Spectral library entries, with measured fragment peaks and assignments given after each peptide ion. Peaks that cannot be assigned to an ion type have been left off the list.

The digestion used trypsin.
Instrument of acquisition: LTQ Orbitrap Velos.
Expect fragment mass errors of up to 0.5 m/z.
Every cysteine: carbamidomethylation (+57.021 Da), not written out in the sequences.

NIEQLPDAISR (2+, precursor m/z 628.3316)
	[200.10, 72] (a2)
	[228.10, 101] (b2)
	[262.13, 99] (y2)
	[357.19, 92] (b3)
	[485.27, 127] (b4)
	[515.11, 469] (y9++)
	[561.51, 88] (y5)
	[580.40, 66] (b5-H2O)
	[581.27, 155] (b5-NH3)
	[598.16, 642] (b5)
	[599.11, 115] (b5 isotope)
	[658.36, 999] (y6)
	[659.32, 102] (y6 isotope)
	[771.39, 315] (y7)
	[810.52, 145] (b7)
	[899.39, 294] (y8)
	[994.42, 107] (b9)
	[1011.47, 129] (y9-NH3)
	[1028.45, 427] (y9)
	[1029.43, 144] (y9 isotope)
How sure: high, 99%